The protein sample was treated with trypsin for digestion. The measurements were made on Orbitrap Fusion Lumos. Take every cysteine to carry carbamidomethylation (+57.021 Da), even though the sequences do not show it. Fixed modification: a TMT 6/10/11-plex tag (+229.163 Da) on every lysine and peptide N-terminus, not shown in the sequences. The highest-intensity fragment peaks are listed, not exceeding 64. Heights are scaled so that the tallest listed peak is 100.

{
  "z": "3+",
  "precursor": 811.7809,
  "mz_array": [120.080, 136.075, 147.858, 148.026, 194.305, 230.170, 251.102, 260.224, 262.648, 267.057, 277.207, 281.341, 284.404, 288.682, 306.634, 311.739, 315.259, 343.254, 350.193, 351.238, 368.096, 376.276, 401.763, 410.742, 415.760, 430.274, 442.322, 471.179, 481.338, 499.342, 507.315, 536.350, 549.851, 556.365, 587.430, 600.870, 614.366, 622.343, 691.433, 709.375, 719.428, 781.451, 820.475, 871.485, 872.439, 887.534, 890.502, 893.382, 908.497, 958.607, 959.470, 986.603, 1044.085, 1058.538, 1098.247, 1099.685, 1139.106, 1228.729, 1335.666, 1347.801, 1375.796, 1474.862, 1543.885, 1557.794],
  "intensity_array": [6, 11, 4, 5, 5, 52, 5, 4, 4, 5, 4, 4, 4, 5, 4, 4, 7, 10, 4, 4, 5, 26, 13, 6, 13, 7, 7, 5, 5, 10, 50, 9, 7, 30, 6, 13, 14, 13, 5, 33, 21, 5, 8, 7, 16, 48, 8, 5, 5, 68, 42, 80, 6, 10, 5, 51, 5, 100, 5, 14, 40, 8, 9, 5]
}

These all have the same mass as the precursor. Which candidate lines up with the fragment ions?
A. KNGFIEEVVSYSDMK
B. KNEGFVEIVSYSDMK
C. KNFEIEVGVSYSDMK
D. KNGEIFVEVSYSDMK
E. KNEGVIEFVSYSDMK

E (KNEGVIEFVSYSDMK). b and y ions with a match: 12 for A, 14 for B, 12 for C, 13 for D and 17 for E.

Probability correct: 0.99
Explained peaks:
* 120.08 = immonium F
* 136.08 = immonium Y
* 230.17 = whole tag
* 251.10 = int SY
* 351.24 = b2^2
* 376.28 = y1
* 415.76 = b3^2
* 507.32 = y2
* 587.43 = b1
* 622.34 = y3
* 709.38 = y4
* 781.45 = b10^2
* 872.44 = y5
* 887.53 = b4
* 958.61 = a5
* 959.47 = y6
* 986.60 = b5
* 1058.54 = y7
* 1099.69 = b6
* 1228.73 = b7
* 1347.80 = a8
* 1375.80 = b8
* 1474.86 = b9
* 1543.89 = b10-H2O